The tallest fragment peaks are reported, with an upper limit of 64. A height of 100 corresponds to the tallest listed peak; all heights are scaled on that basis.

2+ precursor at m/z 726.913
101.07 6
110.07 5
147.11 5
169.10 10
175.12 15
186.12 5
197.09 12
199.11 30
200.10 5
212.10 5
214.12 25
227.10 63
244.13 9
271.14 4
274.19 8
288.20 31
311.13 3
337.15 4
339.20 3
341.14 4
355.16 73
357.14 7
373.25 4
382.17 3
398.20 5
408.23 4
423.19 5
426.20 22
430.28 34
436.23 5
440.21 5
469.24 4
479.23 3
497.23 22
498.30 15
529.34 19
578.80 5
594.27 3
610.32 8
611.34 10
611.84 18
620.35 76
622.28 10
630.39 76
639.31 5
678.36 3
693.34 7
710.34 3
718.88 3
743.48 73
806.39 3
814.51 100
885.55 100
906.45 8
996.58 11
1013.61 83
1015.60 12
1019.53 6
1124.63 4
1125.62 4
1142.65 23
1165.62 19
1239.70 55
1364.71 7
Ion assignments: 101.07 -> immonium Q, 175.12 -> y1, 186.12 -> a2, 197.09 -> b2-NH3, 199.11 -> internal-PE-CO, 200.10 -> internal-QA, 212.10 -> internal-NP, 214.12 -> b2, 227.10 -> internal-PE, 271.14 -> internal-QAA, 274.19 -> y2, 337.15 -> internal-PEQ-H2O, 341.14 -> internal-NPE, 355.16 -> internal-PEQ, 373.25 -> y3, 423.19 -> b4-NH3, 426.20 -> internal-PEQA, 430.28 -> y4, 440.21 -> b4, 497.23 -> internal-PEQAA, 498.30 -> y10-H2O++, 529.34 -> y5, 610.32 -> internal-PEQAAI, 611.84 -> y12-NH3++, 620.35 -> y12++, 622.28 -> b6-NH3, 630.39 -> y6, 639.31 -> b6, 710.34 -> b7, 743.48 -> y7, 814.51 -> y8, 885.55 -> y9, 996.58 -> y10-NH3, 1013.61 -> y10, 1124.63 -> y11-H2O, 1125.62 -> y11-NH3, 1142.65 -> y11, 1239.70 -> y12
Top candidate: VNPEQAAITVGVVR (99%)
Intensity explained: 85%
Cleavages seen: 12 of 13
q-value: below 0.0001
From protein: Bifunctional cytochrome P450/NADPH--P450 reductase (BATR1942_01195, A0ABN3Z921)
Protein positions: 850-863

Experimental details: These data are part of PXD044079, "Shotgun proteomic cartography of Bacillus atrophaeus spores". The sample was prepared from Bacillus atrophaeus ATCC 9372. Protease used: trypsin. What were the spectra measured on? Q Exactive HF.